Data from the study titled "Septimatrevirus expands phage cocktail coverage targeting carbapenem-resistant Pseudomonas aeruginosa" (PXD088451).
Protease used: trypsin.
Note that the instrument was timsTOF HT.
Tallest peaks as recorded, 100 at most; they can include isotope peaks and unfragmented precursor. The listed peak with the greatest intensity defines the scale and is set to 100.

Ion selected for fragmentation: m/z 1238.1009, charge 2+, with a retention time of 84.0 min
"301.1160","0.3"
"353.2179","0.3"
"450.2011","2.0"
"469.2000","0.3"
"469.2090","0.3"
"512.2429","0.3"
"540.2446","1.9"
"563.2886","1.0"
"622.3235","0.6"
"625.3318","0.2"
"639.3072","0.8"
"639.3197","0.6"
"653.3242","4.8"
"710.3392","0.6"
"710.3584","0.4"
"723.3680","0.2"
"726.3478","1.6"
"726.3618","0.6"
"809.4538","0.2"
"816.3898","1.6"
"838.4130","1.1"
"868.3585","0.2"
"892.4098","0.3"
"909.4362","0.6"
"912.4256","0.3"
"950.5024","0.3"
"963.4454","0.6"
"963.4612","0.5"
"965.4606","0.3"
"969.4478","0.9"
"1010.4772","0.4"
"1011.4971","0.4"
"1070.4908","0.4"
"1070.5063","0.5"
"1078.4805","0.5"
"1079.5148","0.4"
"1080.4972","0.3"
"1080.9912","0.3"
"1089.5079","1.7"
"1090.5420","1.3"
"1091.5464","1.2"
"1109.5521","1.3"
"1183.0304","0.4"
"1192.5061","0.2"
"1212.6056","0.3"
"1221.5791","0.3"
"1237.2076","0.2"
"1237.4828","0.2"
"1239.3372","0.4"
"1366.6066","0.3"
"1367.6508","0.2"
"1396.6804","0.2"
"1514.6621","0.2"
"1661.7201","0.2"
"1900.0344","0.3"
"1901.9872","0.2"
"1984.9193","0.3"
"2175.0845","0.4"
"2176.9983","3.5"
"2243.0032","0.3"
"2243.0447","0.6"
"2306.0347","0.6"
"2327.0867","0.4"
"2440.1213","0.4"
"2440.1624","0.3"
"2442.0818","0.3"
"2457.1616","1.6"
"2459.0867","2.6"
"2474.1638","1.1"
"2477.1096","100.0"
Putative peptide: NADPQLAQATVTWNQNTNQFTL - low
Precursor neutral mass: 2474.187 Da
Peaks accounted for: 301.1160 b3, 622.3235 y5, 639.3072 b6, 710.3392 b7, 723.3680 y6, 838.4130 b8, 892.4098 b9-NH3, 909.4362 b9, 965.4606 y8, 1010.4772 b10, 1079.5148 y9, 1109.5521 b11, 1396.6804 b13, 2175.0845 y19, 2243.0447 b20, 2327.0867 b21-NH3